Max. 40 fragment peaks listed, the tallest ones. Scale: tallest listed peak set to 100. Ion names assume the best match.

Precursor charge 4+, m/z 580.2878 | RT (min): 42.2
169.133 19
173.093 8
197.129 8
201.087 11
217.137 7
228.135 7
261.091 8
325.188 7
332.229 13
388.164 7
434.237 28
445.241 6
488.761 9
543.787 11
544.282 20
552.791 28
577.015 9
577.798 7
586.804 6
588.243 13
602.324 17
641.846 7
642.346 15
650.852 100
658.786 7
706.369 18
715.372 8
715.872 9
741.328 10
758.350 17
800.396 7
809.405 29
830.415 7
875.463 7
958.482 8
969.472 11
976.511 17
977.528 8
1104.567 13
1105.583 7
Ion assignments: y3 (332.23) | y8 (875.46) | y9 (976.51) | y9^2+ (488.76) | y10 (1104.57) | y10^2+ (552.79) | y11^2+ (602.32) | y12^2+ (650.85) | y12^3+ (434.24) | y13^2+ (715.37) | y15^2+ (809.41) | b2 (201.09) | b5 (588.24) | b7 (758.35) | y10-H2O^2+ (543.79) | y10-NH3^2+ (544.28) | y12-H2O^2+ (641.85) | y13-H2O^2+ (706.37) | y15-H2O^2+ (800.40) | b7-NH3 (741.33) | a2 (173.09) | internal PV-CO (169.13) | internal PV (197.13) | internal LN (228.14) | internal ME (261.09) | internal PVQ (325.19) | internal LNC[+57.0215] (388.16) | y13^2+ isotope (715.87)
Top candidate: AELNC[+57.0215]LGMEPVQTANSRN[+0.9840]GKK
ID confidence: probable, 95%
Bonds covered: 11 of 20
Observed mass: 2317.122 Da
Residues the ladder does not order: A1-E2, L3-C5, A14-N18, G19-K21

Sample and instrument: This sample is of Homo sapiens origin. Experimental condition: strain: U2OS; extract: His10-SUMO-2 conjugate purification (denaturing). The protein sample was treated with trypsin for digestion. Fragmentation method: HCD.